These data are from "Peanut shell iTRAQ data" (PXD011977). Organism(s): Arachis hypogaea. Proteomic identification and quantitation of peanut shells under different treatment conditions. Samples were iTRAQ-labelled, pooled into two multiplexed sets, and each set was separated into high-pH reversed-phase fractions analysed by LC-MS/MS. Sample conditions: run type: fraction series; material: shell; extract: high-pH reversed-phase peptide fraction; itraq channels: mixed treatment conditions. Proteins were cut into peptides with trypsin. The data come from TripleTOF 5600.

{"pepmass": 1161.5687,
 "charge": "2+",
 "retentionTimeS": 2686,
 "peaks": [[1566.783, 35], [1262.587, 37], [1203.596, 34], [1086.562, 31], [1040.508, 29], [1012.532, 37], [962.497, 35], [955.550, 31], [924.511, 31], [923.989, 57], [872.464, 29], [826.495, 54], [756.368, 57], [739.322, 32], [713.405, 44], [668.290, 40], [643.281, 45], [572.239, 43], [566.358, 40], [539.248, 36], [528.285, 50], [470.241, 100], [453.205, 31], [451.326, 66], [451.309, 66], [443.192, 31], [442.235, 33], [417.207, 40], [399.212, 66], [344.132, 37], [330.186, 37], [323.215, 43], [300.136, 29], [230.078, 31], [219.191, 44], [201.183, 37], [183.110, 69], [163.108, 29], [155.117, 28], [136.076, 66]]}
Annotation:
y1	451.33
y3	713.41
y4	826.50
y5	955.55
y6	1086.56
y10	1566.78
b5-NH3	539.25
b6-NH3	668.29
b7-NH3	739.32
imm(Y)	136.08
Best match: INDNVEAPYGYMELFDK[iTRAQ8plex]
Estimated probability: 90%
Close rivals: none found
PTMs: an iTRAQ 8-plex tag on K17 | Theoretical neutral mass: 2321.1193 Da | Error: +1.5 ppm | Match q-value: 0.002 | Stretches of unproven order: I1-A7, P8-Y11, F15-D16